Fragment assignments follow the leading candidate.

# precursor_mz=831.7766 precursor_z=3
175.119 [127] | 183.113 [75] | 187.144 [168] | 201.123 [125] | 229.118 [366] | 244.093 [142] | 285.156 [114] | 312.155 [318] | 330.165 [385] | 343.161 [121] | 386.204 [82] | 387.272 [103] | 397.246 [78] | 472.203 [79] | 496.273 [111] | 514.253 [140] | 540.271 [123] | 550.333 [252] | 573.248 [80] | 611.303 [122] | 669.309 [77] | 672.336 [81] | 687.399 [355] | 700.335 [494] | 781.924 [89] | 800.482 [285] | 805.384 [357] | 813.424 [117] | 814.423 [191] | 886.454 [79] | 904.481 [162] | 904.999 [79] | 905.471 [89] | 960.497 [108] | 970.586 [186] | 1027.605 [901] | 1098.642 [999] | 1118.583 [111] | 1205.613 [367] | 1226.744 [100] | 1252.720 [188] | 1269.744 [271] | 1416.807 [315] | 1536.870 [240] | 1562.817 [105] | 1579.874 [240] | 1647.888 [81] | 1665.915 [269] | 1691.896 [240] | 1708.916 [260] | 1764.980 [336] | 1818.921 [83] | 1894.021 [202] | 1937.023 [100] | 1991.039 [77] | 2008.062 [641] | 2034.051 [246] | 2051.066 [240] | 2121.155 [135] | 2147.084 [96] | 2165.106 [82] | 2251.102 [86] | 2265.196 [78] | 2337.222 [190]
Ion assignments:
175.12 y1+ +R
387.27 y3+ +VL
550.33 y4+ +Y
687.40 y5+ +H
800.48 y6+ +L
970.59 y8+ +GI
1027.61 y9+ +G
1098.64 y10+ +A
1269.74 y11+ +K(carb)
1416.81 y12+ +F
1579.87 y13+ +Y
1708.92 y14+ +E
1937.02 y16+ +EV
2051.07 y17+ +N
2265.20 y19+ +TL
229.12 b2+ +ID
330.17 b3+ +T
1252.72 y11-NH3+
781.92 y13-NH3++
1691.90 y14-NH3+
960.50 y16-NH3++
2034.05 y17-NH3+
312.16 b3-H2O+
540.27 b5-NH3+
669.31 b6-NH3+
201.12 a2+
244.09 int NE
343.16 int NEV
472.20 int NEVE
Likeliest peptide: IDTLNEVEYFK(carb)AGGILHYVLR 90%
Modified residues: carbamylation on K11 | Calculated mass: 2492.3064 Da | Organism: Pseudomonas aeruginosa | Residues the ladder does not order: I1-D2, E6-V7, G14-I15, V19-L20

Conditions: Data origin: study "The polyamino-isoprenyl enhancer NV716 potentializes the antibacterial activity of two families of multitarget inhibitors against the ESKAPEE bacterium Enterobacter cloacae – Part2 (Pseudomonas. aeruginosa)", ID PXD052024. Sample organism: Pseudomonas aeruginosa BWHPSA046. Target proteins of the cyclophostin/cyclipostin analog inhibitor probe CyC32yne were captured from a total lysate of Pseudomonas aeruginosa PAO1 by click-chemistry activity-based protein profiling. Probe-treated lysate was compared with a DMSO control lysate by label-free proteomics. Sample details: strain: PAO1; material: total cell lysate; extract: streptavidin enrichment of desthiobiotin-clicked proteins. The peptides come from proteins digested with trypsin. Measurements were performed with Q Exactive Plus as the instrument. Peaks come from MaxQuant's processed lists, in which most multiply charged fragments are given as 1+.